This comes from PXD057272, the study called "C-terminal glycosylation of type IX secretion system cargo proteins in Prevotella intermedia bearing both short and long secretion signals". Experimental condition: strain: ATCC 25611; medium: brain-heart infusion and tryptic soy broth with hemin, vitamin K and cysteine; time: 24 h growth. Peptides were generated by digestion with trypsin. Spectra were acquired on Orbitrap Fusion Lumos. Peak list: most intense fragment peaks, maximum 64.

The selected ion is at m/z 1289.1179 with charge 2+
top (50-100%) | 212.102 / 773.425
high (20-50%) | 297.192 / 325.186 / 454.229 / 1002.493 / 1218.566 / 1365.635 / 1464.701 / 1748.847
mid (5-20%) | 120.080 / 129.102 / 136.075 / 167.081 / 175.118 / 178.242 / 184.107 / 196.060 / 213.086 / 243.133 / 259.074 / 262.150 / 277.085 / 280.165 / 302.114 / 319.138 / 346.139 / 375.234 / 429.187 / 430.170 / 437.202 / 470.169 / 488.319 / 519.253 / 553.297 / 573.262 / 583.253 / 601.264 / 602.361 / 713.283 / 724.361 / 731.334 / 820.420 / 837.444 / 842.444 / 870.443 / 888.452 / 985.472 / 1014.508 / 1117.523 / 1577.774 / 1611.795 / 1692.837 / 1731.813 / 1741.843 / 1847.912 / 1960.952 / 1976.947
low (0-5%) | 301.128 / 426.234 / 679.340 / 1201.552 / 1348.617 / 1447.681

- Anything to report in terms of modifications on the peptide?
  Yes: oxidation on M2 and deamidation on N16.

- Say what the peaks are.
  - 120.080: immonium F
- 175.118: y(1)
- 184.107: int(PN-CO)
- 212.102: int(PN)
- 213.086: b(2)-CH4SO
- 243.133: int(IE)
- 259.074: b(2)-H2O
- 262.150: y(2)
- 277.085: b(2)
- 325.186: int(PNI)
- 346.139: a(3)
- 375.234: y(3)
- 454.229: int(PNIE)
- 470.169: b(4)-H2O
- 488.319: y(4)
- 553.297: int(PNIEV)
- 583.253: b(5)-H2O
- 601.264: b(5)
- 602.361: y(5)
- 713.283: b(6)-NH3
- 773.425: y(7)
- 870.443: y(8)-H2O
- 888.452: y(8)
- 985.472: y(9)-NH3
- 1002.493: y(9)
- 1117.523: y(10)
- 1201.552: y(11)-NH3
- 1218.566: y(11)
- 1348.617: y(12)-NH3
- 1365.635: y(12)
- 1447.681: y(13)-NH3
- 1464.701: y(13)
- 1577.774: y(14)
- 1731.813: y(16)-NH3
- 1748.847: y(16)
- 1847.912: y(17)
- 1976.947: y(18)

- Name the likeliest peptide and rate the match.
  EM[Oxidation]PNIEVGNLVFTDNN[Deamidated]GNNILSR
Match confidence: confident